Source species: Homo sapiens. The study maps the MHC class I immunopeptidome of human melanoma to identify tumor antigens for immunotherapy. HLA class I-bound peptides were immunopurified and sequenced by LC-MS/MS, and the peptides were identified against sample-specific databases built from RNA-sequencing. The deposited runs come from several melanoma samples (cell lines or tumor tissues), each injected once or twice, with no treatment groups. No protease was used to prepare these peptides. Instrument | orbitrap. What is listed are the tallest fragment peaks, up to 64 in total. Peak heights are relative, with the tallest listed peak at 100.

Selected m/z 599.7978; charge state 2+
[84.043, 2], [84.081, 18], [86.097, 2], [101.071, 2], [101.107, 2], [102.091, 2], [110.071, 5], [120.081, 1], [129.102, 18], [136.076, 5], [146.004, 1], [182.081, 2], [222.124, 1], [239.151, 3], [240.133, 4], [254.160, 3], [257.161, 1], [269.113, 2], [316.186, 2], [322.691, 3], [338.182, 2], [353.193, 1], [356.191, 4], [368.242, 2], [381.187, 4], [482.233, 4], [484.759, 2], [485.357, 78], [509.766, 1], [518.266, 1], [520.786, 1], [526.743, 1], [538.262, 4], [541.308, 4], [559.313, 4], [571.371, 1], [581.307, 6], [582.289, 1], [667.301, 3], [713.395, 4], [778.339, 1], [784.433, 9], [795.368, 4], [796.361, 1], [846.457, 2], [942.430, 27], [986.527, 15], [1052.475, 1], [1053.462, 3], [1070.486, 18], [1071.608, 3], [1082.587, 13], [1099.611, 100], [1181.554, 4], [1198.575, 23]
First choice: KQFQEAREY, confident, 99%
Mods: none
Chemical formula: C53H79N15O17
Calculated mass: 1197.5778 Da
Precursor error: +2.7 ppm
Share of listed intensity explained: 24%
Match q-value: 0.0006
Protein: Isthmin-1 (ISM1, B1AKI9)
Residues: 456-464
Measured neutral mass: 1197.581 Da
Residues whose order the peaks leave open: A6-E8
Ion assignments: {"84.043": "imm(E-H2O)", "84.081": "imm(K-NH3)", "101.071": "imm(Q)", "101.107": "a1", "120.081": "imm(F)", "136.076": "imm(Y)", "182.081": "y1", "239.151": "b2-H2O", "240.133": "b2-NH3", "257.161": "b2", "526.743": "y8-H2O^2", "538.262": "y4", "667.301": "y5", "778.339": "y6-NH3", "795.368": "y6", "942.430": "y7", "1052.475": "y8-H2O", "1053.462": "y8-NH3", "1070.486": "y8"}